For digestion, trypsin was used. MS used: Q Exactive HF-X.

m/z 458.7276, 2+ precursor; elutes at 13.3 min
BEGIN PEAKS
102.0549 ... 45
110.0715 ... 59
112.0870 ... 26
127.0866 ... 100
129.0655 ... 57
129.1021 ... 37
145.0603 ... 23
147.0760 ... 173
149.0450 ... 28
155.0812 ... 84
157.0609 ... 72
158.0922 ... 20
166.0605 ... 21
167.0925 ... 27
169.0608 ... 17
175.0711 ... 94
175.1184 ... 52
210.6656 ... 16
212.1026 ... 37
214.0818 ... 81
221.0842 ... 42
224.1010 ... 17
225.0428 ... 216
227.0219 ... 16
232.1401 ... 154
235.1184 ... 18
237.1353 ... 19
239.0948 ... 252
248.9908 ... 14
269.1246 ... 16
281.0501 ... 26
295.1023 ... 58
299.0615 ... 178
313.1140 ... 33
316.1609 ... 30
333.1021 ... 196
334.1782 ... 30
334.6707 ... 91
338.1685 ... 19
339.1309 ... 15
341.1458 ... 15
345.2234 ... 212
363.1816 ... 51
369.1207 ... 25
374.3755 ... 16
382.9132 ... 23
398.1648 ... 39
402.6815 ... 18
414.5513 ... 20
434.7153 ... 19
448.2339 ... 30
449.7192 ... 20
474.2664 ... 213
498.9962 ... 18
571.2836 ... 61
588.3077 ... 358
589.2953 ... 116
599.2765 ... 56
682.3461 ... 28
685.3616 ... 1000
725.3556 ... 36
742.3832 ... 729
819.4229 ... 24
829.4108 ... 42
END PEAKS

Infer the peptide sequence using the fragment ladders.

In neutral form, the 2+ precursor at m/z 458.7276 has a mass of 915.441 Da.

Take water plus a proton (19.018) as the start and read the y series from the C-terminus:
y1 175.1184: +156.1006 = R
y2 232.1401: +57.0217 = G
y3 345.2234: +113.0833 = L/I
y4 474.2664: +129.0430 = E
y5 588.3077: +114.0413 = N
y6 685.3616: +97.0539 = P
y7 742.3832: +57.0216 = G
y8 829.4108: +87.0276 = S
Last y -> MH+ (whole peptide): 87.04 = S

For the matched peptide, SSGPNELGR, the calculated mass is 915.441 Da. The steps do not tell L from I, so the letters chosen there are not shown by the ladders.

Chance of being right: 0.99
Fragment annotation: 175.1184 = y1+ | 232.1401 = y2+ | 345.2234 = y3+ | 474.2664 = y4+ | 588.3077 = y5+ | 685.3616 = y6+ | 742.3832 = y7+ | 829.4108 = y8+ | 175.0711 = b2+ | 158.0922 = y1-NH3+ | 571.2836 = y5-NH3+ | 334.1782 = y6-H2O++ | 334.6707 = y6-NH3++ | 725.3556 = y7-NH3+ | 363.1816 = y7-NH3++ | 157.0609 = b2-H2O+ | 214.0818 = b3-H2O+ | 147.0760 = a2+ | 449.7192 = parent-H2O++ | 127.0866 = internal-GP-CO | 145.0603 = internal-SG | 155.0812 = internal-GP | 212.1026 = internal-PN | 269.1246 = internal-GPN | 341.1458 = internal-PNE | 398.1648 = internal-GPNE | 102.0549 = E immonium | 112.0870 = R-NH3 immonium